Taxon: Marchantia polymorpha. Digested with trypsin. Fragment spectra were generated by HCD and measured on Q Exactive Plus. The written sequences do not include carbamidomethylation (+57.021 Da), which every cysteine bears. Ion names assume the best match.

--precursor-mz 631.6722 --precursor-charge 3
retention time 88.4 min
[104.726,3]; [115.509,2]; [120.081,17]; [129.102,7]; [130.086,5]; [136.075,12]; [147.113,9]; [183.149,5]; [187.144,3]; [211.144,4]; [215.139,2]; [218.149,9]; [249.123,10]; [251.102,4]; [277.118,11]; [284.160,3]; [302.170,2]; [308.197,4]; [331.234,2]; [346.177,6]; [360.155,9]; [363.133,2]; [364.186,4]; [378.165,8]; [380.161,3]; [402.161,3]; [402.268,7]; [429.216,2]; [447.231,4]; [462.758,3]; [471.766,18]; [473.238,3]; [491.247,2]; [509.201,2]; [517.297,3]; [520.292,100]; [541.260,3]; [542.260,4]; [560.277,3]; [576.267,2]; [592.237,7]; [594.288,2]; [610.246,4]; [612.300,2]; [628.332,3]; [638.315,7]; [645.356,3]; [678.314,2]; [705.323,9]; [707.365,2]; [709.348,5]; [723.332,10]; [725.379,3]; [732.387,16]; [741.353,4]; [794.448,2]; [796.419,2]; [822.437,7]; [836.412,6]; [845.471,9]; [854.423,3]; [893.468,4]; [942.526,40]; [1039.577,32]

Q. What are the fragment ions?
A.
147.113,y1
218.149,y2
331.234,y3
402.268,y4
517.297,y5
645.356,y6
732.387,y7
845.471,y8
942.526,y9
471.766,y9(2+)
1039.577,y10
520.292,y10(2+)
277.118,b2
378.165,b3
491.247,b4
854.423,b7
129.102,y1-18
130.086,y1-17
628.332,y6-17
462.758,y9-18(2+)
360.155,b3-18
473.238,b4-18
560.277,b5-18
723.332,b6-18
836.412,b7-18
249.123,a2
183.149,LP-28 internal
187.144,TL-28 internal
211.144,LP internal
215.139,TL internal
251.102,SY internal
284.160,TLS-18 internal
302.170,TLS internal
308.197,LPP internal
346.177,LSY-18 internal
364.186,LSY internal
402.161,SQDA internal
541.260,PLSQD internal
612.300,PLSQDA internal
638.315,PPLSQD internal
120.081,F immonium
136.075,Y immonium

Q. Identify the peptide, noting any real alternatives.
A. FETLSYLPPLSQDALAK
Certainty: very strong, 99%
Other contenders: none

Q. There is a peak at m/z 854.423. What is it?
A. That's b7 at m/z 854.423, in other words the first 7 residues (FETLSYL), charge 1+.

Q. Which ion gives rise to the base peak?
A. Peak m/z 520.292 -> y10(2+): the last 10 residues (PPLSQDALAK), charge 2+.